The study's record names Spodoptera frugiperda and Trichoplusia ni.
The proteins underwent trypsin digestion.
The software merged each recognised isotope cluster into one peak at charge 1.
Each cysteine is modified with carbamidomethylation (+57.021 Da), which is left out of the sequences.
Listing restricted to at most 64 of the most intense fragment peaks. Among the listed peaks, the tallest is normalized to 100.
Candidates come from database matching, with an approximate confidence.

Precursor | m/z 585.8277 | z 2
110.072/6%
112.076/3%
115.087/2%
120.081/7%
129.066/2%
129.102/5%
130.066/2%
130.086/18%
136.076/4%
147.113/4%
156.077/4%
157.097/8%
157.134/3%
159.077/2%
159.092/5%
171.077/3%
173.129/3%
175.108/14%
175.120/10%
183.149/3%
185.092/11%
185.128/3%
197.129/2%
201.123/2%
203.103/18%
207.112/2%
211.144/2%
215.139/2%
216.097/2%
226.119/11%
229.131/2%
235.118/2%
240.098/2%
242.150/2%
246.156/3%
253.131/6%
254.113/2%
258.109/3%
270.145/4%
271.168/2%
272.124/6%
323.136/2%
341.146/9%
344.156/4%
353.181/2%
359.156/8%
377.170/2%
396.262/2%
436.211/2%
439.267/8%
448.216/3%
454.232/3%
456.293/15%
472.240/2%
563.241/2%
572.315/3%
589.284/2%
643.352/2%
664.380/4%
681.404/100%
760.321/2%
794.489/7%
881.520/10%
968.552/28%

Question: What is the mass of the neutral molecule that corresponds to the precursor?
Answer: 1169.641 Da, found by subtracting 1.00728 from the m/z and multiplying the difference by 2.

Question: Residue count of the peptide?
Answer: 11 amino acid residues.

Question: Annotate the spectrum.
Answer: int(IA-CO) at 157.134; int(SL-CO) at 173.129; a2 at 175.108; y1 at 175.120; int(LP-CO) at 183.149; b2-H2O at 185.092; int(IA) at 185.128; int(SL) at 201.123; b2 at 203.103; int(LP) at 211.144; int(PQ) at 226.119; y2-NH3 at 229.131; y2 at 246.156; b3-H2O at 272.124; b4-H2O at 359.156; b4 at 377.170; y4-NH3 at 439.267; y4 at 456.293; b5-H2O at 472.240; y6-NH3 at 664.380; y6 at 681.404; y7 at 794.489; y8 at 881.520; y9 at 968.552

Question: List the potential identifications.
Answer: TTSSLPQPIAR [0.99]

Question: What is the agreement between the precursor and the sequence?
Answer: Using the theoretical m/z of 585.8275, one obtains an error of +0.4 ppm.

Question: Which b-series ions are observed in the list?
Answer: b2 and b4.

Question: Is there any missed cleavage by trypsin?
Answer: No missed sites.

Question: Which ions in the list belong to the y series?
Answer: y1, y2, y4, y6, y7, y8 and y9.